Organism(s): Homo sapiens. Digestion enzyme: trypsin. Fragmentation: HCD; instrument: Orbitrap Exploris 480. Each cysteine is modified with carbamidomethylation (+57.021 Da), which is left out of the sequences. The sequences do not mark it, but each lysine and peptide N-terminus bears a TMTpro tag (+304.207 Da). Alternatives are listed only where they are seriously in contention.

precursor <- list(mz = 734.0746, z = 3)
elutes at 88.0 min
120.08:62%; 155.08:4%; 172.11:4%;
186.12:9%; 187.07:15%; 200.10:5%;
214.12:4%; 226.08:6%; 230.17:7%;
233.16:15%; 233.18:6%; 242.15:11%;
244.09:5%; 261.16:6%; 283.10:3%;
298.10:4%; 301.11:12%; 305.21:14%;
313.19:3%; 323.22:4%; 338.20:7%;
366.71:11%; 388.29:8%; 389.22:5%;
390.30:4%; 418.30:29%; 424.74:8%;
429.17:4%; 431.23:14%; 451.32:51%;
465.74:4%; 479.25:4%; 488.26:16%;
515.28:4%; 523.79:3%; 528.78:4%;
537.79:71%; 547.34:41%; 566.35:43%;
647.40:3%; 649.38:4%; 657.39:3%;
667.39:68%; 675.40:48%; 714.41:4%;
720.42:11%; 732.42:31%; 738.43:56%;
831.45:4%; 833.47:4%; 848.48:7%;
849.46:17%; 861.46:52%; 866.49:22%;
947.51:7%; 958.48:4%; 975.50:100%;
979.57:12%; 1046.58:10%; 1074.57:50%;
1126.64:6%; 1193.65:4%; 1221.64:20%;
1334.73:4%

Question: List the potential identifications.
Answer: LEQGENVFLQATDK (99%)

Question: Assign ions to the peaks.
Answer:
* 975.50 = b6
* 667.39 = y3
* 120.08 = immonium F
* 738.43 = y4
* 861.46 = b5
* 451.32 = y1
* 1074.57 = b7
* 675.40 = b3
* 566.35 = y2
* 547.34 = b2
* 732.42 = b4
* 418.30 = b1
* 866.49 = y5
* 1221.64 = b8
* 849.46 = y5-17
* 233.16 = internal FL-28
* 187.07 = internal GE
* 305.21 = whole tag
* 301.11 = internal GEN
* 979.57 = y6
* 242.15 = internal LQ
* 720.42 = y4-18
* 1046.58 = a7
* 186.12 = internal NV-28
* 424.74 = y5-18(2+)
* 947.51 = a6
* 848.48 = y5-18
* 261.16 = internal FL
* 1126.64 = y7
* 226.08 = internal EN-18
* 244.09 = internal EN
* 389.22 = internal FLQ
* 200.10 = internal QA
* 833.47 = a5
* 172.11 = internal QA-28
* 390.30 = a1
* 429.17 = internal QGEN
* 214.12 = internal NV
* 649.38 = y3-18
* 1334.73 = b9
* 958.48 = b6-17
* 1193.65 = a8
* 714.41 = b4-18
* 657.39 = b3-18
* 283.10 = internal GEN-18
* 313.19 = internal LQA
* 647.40 = a3

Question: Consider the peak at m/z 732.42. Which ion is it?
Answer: That peak, m/z 732.42, is b4: the first 4 residues (LEQG), charge 1+.

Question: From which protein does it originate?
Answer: Complement C1q subcomponent subunit B (C1QB, P02746), residues 216 to 229.